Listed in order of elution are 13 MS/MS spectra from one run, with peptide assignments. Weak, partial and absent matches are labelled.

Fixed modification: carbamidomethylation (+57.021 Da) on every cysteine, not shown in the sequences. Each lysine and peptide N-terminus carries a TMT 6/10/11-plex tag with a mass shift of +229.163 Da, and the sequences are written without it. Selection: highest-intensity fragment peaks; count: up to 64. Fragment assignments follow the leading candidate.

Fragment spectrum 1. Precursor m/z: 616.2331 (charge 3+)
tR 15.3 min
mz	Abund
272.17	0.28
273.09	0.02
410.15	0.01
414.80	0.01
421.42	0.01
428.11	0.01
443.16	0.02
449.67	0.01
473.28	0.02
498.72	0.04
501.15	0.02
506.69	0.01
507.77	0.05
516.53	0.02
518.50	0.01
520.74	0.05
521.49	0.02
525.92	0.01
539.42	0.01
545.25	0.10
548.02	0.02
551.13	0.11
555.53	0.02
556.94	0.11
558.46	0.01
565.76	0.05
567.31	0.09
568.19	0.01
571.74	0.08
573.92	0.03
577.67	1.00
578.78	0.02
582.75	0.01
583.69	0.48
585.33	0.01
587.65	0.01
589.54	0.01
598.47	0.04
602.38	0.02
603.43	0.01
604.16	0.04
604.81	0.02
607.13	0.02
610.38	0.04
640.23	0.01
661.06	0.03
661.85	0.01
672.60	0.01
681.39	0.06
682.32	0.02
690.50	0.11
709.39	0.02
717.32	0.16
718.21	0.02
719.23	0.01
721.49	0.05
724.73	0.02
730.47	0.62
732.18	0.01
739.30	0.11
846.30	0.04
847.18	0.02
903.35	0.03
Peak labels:
| m/z | ion |
|---|---|
| 272.17 | y(2) |
| 565.76 | y(9)^2 |
| 473.28 | b(2) |
| 717.32 | b(4) |
| 520.74 | b(7)^2 |
| 604.16 | b(8)^2 |
| 709.39 | y(6)-H3PO4 |
| 556.94 | y(9)-H2O^2 |
| 739.30 | b(11)-H3PO4^2 |
| 583.69 | precursor-H3PO4^3 |
| 610.38 | precursor-H2O^3 |
| 718.21 | b(4) iso1 |
Top hit: NEEDEGHS[Phospho]NSS[Phospho]PR
Estimated confidence: high
Close rivals: none in contention
Modified residues: phosphorylation on S8 and phosphorylation on S11
Bonds covered: 5 of 12
Taxon: Mus musculus

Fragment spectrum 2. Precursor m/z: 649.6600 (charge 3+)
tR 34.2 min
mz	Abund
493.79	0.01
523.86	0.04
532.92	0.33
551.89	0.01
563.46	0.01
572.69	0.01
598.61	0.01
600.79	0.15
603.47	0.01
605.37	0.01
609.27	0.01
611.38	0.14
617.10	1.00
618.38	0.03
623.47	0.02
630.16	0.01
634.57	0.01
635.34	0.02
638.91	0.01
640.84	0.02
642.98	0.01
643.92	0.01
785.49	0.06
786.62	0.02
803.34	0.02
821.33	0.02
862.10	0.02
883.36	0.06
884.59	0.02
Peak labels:
| m/z | ion |
|---|---|
| 532.92 | y(9)^2 |
| 883.36 | b(5) |
| 523.86 | y(9)-H2O^2 |
| 785.49 | b(5)-H3PO4 |
| 617.10 | precursor-H3PO4^3 |
| 786.62 | b(5)-H3PO4 iso1 |
Top hit: RNS[Phospho]TDSRPVSVTYR
Estimated confidence: very low
Close rivals: RNSTDSRPVSVTY[Phospho]R (very low); RNSTDSRPVSVT[Phospho]YR (very low); RNSTDSRPVS[Phospho]VTYR (very low)

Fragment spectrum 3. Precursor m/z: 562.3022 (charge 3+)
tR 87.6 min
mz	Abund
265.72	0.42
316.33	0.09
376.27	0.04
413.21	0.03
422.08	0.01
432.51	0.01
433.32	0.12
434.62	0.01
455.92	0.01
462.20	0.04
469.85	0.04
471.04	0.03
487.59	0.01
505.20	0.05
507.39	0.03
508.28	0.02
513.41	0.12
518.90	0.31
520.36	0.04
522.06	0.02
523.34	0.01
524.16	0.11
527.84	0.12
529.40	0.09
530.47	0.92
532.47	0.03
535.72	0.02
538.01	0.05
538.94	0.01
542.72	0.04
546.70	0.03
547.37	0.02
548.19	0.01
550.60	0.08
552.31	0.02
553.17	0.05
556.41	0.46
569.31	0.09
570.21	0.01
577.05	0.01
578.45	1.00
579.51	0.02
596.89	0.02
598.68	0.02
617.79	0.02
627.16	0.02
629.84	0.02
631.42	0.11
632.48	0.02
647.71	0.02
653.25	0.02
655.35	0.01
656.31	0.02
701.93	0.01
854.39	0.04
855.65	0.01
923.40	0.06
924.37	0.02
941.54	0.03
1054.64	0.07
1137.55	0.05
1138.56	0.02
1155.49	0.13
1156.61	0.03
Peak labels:
| m/z | ion |
|---|---|
| 376.27 | y(1) |
| 433.32 | y(2) |
| 530.47 | y(3) |
| 265.72 | y(3)^2 |
| 631.42 | y(4) |
| 316.33 | y(4)^2 |
| 854.39 | b(5) |
| 941.54 | b(6) |
| 1054.64 | b(7) |
| 527.84 | b(7)^2 |
| 1155.49 | b(8) |
| 578.45 | b(8)^2 |
| 513.41 | y(3)-NH3 |
| 923.40 | b(6)-H2O |
| 462.20 | b(6)-H2O^2 |
| 518.90 | b(7)-H2O^2 |
| 1137.55 | b(8)-H2O |
| 529.40 | b(8)-H3PO4^2 |
| 617.79 | b(9)-H2O^2 |
| 569.31 | a(3) or b(8)-H2O^2 |
| 556.41 | precursor-H2O^3 |
| 632.48 | y(4) iso1 |
| 924.37 | b(6)-H2O iso1 |
| 1156.61 | b(8) iso1 |
Top hit: TVS[Phospho]QESLTPGK
Estimated confidence: moderate
Close rivals: T[Phospho]VSQESLTPGK (very low); TVSQES[Phospho]LTPGK (very low)
Taxon: Mus musculus

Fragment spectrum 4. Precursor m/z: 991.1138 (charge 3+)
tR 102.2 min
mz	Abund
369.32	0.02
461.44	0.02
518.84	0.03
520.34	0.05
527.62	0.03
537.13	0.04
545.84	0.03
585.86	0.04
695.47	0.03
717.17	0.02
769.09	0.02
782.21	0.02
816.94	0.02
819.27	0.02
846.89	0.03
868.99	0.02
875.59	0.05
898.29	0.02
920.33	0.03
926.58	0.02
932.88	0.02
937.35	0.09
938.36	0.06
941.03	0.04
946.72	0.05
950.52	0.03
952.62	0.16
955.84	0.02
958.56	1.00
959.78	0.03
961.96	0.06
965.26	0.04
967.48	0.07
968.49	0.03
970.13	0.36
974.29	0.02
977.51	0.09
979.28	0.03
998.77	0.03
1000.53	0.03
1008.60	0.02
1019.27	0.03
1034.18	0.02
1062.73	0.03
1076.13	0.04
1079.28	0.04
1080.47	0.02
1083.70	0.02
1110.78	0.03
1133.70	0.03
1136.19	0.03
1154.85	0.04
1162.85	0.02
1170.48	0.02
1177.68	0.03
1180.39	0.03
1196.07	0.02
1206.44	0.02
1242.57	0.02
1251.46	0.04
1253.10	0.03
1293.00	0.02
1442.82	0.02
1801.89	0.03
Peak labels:
| m/z | ion |
|---|---|
| 520.34 | y(4) |
| 1442.82 | y(13) |
| 1801.89 | y(17) |
| 1170.48 | b(8) |
| 585.86 | b(8)^2 |
| 952.62 | b(16)^2 |
| 937.35 | b(6)-NH3 |
| 537.13 | b(8)-H3PO4^2 |
| 816.94 | b(14)-H3PO4^2 |
| 1177.68 | b(21)-H3PO4^2 |
| 958.56 | precursor-H3PO4^3 |
| 938.36 | b(6)-NH3 iso1 |
Top hit: QGS[Phospho]RESTDGSTNSNSSEGTFIFPTR
Estimated confidence: very low
Close rivals: QGSRES[Phospho]TDGSTNSNSSEGTFIFPTR (very low); QGSREST[Phospho]DGSTNSNSSEGTFIFPTR (very low); QGSRESTDGS[Phospho]TNSNSSEGTFIFPTR (very low)

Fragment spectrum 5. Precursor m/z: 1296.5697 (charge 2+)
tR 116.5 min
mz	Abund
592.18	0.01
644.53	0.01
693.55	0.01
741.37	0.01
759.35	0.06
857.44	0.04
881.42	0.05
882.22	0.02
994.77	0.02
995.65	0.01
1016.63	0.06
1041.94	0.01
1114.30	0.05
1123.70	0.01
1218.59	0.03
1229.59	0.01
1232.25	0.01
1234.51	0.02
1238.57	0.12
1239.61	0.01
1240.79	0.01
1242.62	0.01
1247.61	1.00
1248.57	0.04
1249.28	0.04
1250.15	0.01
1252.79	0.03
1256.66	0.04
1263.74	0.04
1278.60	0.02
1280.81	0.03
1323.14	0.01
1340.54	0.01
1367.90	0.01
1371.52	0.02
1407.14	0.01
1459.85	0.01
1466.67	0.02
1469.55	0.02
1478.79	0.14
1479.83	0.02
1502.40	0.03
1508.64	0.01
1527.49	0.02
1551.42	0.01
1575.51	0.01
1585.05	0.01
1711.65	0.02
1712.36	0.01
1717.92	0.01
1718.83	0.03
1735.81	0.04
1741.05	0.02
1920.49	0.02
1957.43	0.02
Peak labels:
| m/z | ion |
|---|---|
| 881.42 | y(6) |
| 1252.79 | y(9) |
| 1478.79 | y(11) |
| 1735.81 | y(13) |
| 857.44 | b(5) |
| 1114.30 | b(7) |
| 1718.83 | y(13)-NH3 |
| 759.35 | b(5)-H3PO4 |
| 1016.63 | b(7)-H3PO4 |
| 1242.62 | b(9)-H3PO4 |
| 1371.52 | b(10)-H3PO4 |
| 1247.61 | precursor-H3PO4^2 |
| 1479.83 | y(11) iso1 |
Top hit: ES[Phospho]ESDQEPEEEIGMTSEK
Estimated confidence: low
Close rivals: ESES[Phospho]DQEPEEEIGMTSEK (low)
Taxon: Mus musculus

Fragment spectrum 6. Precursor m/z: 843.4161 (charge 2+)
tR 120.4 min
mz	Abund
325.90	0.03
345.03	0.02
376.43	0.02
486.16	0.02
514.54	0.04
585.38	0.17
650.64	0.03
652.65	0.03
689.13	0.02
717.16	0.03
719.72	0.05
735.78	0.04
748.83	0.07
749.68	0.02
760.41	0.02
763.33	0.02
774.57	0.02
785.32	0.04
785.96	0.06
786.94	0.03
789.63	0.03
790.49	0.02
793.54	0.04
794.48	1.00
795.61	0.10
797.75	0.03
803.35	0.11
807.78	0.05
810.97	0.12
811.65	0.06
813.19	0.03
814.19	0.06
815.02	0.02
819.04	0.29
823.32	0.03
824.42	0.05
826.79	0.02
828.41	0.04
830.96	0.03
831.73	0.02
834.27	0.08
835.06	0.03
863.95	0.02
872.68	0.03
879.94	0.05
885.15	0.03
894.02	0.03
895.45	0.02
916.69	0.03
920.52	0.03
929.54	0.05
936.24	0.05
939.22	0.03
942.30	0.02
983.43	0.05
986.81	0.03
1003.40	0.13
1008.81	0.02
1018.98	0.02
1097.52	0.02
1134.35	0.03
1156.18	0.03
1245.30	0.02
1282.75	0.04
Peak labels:
| m/z | ion |
|---|---|
| 585.38 | y(5) |
| 774.57 | b(5) |
| 895.45 | y(7)-NH3 |
| 1003.40 | b(7)-H3PO4 |
| 794.48 | precursor-H3PO4^2 |
| 834.27 | precursor-H2O^2 |
Top hit: LGNPYCS[Phospho]PTLVR
Estimated confidence: high
Close rivals: none in contention
Modified residues: phosphorylation on S7
Bonds covered: 2 of 11
Taxon: Mus musculus

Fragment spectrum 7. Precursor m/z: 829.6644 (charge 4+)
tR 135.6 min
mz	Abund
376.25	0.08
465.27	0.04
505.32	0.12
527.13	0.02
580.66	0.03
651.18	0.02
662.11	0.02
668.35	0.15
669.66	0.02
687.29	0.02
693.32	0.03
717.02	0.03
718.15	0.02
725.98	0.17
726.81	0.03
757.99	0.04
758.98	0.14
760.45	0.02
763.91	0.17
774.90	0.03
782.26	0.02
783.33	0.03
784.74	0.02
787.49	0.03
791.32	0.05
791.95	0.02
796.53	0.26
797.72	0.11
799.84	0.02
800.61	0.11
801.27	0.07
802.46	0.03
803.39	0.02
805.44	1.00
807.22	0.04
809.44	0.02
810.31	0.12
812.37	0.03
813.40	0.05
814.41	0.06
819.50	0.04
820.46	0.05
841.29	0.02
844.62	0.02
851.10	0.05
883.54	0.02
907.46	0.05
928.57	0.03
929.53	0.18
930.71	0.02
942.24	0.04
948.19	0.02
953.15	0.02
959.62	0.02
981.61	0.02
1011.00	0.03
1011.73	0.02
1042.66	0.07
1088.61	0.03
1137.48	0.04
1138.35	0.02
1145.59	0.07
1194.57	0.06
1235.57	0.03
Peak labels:
| m/z | ion |
|---|---|
| 376.25 | y(1) |
| 505.32 | y(2) |
| 668.35 | y(3) |
| 929.53 | y(5) |
| 1042.66 | y(6) |
| 1011.00 | y(14)^2 |
| 800.61 | b(6) |
| 725.98 | b(17)^3 |
| 758.98 | b(18)^3 |
| 796.53 | b(19)^3 |
| 810.31 | y(4)-H2O |
| 774.90 | b(13)-H3PO4^2 |
| 981.61 | b(16)-H3PO4^2 |
| 763.91 | b(19)-H3PO4^3 |
| 805.44 | precursor-H3PO4^4 |
| 930.71 | y(5) iso1 |
Top hit: LPVSSSTS[Phospho]NLHVDREQDVITCYEK
Estimated confidence: low
Close rivals: LPVSSST[Phospho]SNLHVDREQDVITCYEK (very low); LPVS[Phospho]SSTSNLHVDREQDVITCYEK (very low); LPVSS[Phospho]STSNLHVDREQDVITCYEK (very low)
Taxon: Mus musculus

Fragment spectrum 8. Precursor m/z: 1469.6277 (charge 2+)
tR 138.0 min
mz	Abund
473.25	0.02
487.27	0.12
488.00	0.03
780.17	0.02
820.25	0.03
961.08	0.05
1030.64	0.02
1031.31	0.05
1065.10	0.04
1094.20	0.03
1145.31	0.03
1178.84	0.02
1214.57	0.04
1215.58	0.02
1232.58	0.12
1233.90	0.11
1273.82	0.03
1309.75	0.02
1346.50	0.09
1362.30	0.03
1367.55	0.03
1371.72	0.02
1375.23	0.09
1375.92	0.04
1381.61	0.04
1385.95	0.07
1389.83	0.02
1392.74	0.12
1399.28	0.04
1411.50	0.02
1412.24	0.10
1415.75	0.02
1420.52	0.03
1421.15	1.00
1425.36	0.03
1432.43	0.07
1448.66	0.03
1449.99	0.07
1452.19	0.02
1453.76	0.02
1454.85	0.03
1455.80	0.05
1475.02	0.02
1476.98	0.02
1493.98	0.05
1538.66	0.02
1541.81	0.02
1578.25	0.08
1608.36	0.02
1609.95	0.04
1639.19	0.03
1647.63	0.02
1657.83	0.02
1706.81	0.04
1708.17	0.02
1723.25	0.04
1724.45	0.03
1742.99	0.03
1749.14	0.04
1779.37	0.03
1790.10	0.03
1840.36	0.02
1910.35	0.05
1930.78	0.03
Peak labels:
| m/z | ion |
|---|---|
| 487.27 | y(5) |
| 1232.58 | y(12) |
| 1030.64 | b(7) |
Top hit: SSCSEYSPSPS[Phospho]LDSEAETLDGGPTR
Estimated confidence: low
Close rivals: SSCSEYSPS[Phospho]PSLDSEAETLDGGPTR (very low); SSCSEYS[Phospho]PSPSLDSEAETLDGGPTR (very low)
Taxon: Mus musculus

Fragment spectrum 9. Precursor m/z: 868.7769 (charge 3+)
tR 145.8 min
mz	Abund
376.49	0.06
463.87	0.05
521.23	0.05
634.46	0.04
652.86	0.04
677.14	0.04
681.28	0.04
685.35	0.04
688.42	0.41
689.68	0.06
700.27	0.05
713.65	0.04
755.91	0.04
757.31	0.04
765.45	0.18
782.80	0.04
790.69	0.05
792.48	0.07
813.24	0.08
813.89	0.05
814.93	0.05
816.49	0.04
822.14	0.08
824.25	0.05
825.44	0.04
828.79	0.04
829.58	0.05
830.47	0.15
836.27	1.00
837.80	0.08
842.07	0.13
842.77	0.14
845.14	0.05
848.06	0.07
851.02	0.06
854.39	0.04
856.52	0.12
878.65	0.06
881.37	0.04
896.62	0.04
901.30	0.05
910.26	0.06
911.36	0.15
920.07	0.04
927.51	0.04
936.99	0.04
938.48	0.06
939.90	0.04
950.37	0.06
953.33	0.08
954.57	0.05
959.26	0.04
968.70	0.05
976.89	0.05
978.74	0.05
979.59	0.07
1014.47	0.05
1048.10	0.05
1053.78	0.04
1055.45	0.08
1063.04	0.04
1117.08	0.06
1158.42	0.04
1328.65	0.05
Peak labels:
| m/z | ion |
|---|---|
| 688.42 | y(5) |
| 911.36 | y(15)^2 |
| 979.59 | b(7) |
| 978.74 | b(8)-H3PO4 |
| 910.26 | b(15)-H3PO4^2 |
| 836.27 | precursor-H3PO4^3 |
Top hit: SVS[Phospho]SIPVPQDIMDTHPASGK
Estimated confidence: low
Close rivals: S[Phospho]VSSIPVPQDIMDTHPASGK (very low); SVSS[Phospho]IPVPQDIMDTHPASGK (very low)
Taxon: Mus musculus

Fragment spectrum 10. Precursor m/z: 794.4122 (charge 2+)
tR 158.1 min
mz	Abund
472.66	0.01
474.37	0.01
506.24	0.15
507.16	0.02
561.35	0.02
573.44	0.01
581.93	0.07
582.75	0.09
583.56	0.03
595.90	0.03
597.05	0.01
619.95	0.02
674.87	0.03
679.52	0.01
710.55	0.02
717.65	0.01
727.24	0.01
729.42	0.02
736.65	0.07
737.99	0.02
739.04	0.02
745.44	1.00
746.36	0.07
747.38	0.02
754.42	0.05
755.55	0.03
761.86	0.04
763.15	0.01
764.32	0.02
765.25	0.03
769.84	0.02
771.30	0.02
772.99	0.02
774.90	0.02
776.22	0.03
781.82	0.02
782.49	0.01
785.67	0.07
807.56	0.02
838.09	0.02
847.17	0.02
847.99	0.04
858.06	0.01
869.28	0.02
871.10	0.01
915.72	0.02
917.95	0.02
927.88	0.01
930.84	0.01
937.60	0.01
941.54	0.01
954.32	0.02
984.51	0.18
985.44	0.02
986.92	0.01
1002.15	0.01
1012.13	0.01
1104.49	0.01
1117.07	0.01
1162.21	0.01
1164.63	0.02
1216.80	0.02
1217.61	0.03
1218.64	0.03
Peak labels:
| m/z | ion |
|---|---|
| 506.24 | y(4) |
| 561.35 | b(3) |
| 984.51 | b(7)-H3PO4 |
| 745.44 | precursor-H3PO4^2 |
| 507.16 | y(4) iso1 |
| 985.44 | b(7)-H3PO4 iso1 |
Top hit: VTMILQS[Phospho]PSFR
Estimated confidence: high
Close rivals: none in contention
Modified residues: phosphorylation on S7
Bonds covered: 2 of 10
Taxon: Mus musculus

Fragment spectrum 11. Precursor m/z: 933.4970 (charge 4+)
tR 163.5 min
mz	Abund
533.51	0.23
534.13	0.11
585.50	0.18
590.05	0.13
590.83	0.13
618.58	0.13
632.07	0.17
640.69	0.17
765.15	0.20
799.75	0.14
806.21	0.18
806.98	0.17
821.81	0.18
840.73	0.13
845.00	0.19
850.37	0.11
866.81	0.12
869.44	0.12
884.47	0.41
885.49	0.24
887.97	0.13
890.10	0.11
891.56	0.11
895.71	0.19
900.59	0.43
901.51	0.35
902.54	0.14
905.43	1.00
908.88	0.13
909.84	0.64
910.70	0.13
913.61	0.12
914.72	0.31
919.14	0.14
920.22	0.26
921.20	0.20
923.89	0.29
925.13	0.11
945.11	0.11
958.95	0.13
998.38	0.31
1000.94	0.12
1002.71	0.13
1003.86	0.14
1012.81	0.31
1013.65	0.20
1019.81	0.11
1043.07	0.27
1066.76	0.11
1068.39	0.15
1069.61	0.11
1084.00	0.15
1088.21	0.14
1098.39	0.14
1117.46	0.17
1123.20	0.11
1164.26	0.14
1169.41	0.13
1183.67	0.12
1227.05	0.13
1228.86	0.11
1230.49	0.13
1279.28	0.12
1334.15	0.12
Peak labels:
| m/z | ion |
|---|---|
| 900.59 | y(6) |
| 765.15 | y(11)^2 |
| 533.51 | b(8)^2 |
| 590.05 | b(9)^2 |
| 640.69 | b(10)^2 |
| 1012.81 | y(16)-H3PO4^2 |
| 585.50 | y(8)^2 or y(3)-NH3 |
| 1334.15 | y(21)^2 or y(22)-H3PO4^2 |
Top hit: RPTPATLVLTSDQSS[Phospho]PEIDEDRIPNSLLK
Estimated confidence: low
Close rivals: RPTPATLVLTSDQS[Phospho]SPEIDEDRIPNSLLK (very low); RPTPATLVLTS[Phospho]DQSSPEIDEDRIPNSLLK (very low)
Taxon: Mus musculus

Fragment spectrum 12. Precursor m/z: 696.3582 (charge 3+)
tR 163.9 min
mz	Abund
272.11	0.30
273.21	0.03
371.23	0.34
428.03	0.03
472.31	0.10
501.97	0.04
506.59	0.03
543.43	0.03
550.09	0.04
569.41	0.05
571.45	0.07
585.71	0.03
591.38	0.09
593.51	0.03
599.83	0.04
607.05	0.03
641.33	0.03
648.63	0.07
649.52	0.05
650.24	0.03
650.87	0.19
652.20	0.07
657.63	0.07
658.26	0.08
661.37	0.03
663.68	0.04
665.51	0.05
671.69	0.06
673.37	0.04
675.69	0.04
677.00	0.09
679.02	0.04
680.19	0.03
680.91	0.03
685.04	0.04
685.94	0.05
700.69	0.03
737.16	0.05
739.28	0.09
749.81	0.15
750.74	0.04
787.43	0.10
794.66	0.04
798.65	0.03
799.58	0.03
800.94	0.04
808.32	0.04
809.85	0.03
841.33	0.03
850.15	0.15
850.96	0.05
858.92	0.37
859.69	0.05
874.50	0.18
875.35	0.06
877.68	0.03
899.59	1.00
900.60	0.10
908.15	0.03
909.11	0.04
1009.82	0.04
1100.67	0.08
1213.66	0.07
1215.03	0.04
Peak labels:
| m/z | ion |
|---|---|
| 272.11 | y(2) |
| 371.23 | y(3) |
| 472.31 | y(4) |
| 571.45 | y(5) |
| 787.43 | y(7) |
| 874.50 | y(8) |
| 658.26 | y(13)^2 |
| 591.38 | b(3) |
| 1100.67 | b(8) |
| 1213.66 | b(9) |
| 650.87 | b(10)^2 |
| 858.92 | b(14)^2 |
| 501.97 | b(8)-H3PO4^2 |
| 749.81 | b(12)-H2O^2 |
| 850.15 | b(14)-H2O^2 |
| 899.59 | b(15)-H2O^2 |
| 908.15 | b(16)-H3PO4^2 |
| 875.35 | y(8) iso1 |
Top hit: ITFT[Phospho]PSSGISSEVTVPR
Estimated confidence: moderate
Close rivals: ITFTPSS[Phospho]GISSEVTVPR (very low); ITFTPS[Phospho]SGISSEVTVPR (very low)
Taxon: Mus musculus

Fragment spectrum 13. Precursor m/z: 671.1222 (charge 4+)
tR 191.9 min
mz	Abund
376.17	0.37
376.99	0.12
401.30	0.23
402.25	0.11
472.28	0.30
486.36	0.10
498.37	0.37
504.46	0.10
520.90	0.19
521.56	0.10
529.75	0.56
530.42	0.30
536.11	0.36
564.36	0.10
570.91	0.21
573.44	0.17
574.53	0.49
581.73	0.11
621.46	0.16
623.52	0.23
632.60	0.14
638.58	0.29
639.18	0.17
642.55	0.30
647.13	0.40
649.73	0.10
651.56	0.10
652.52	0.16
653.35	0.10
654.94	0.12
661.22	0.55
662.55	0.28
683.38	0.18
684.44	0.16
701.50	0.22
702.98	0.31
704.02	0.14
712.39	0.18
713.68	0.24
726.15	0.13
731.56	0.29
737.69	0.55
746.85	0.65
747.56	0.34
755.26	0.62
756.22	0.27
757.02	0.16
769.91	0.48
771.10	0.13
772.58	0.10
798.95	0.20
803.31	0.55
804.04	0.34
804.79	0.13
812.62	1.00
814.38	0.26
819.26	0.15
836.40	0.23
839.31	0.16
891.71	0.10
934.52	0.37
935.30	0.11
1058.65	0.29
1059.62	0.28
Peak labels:
| m/z | ion |
|---|---|
| 401.30 | y(3) |
| 472.28 | y(4) |
| 573.44 | y(5) |
| 701.50 | y(6) |
| 814.38 | y(7) |
| 1058.65 | y(9) |
| 529.75 | y(9)^2 |
| 712.39 | b(8)^2 |
| 812.62 | b(10)^2 |
| 934.52 | b(12)^2 |
| 683.38 | y(6)-H2O |
Top hit: QKS[Phospho]EEPSVSLPFLQTALLR
Estimated confidence: moderate
Close rivals: QKSEEPS[Phospho]VSLPFLQTALLR (very low)
Taxon: Mus musculus

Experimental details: The sample was sourced from Mus musculus. Striatum lysed in RIPA, acetone precipitated, reduced/alkylated, trypsin digested, TMT labelled and pooled; phosphopeptides enriched with Fe-NTA; nanoLC on PepMap C18 (240 min gradient), Orbitrap Fusion SPS-MS3. Sample conditions: material: striatum; treatment: L-DOPA; extract: phosphopeptide enrichment (Fe-NTA). Cleavage enzyme: trypsin. Peptides were fragmented with CID and the spectra were recorded on Orbitrap Fusion. MS2 resolution: low (0.5 m/z tolerance).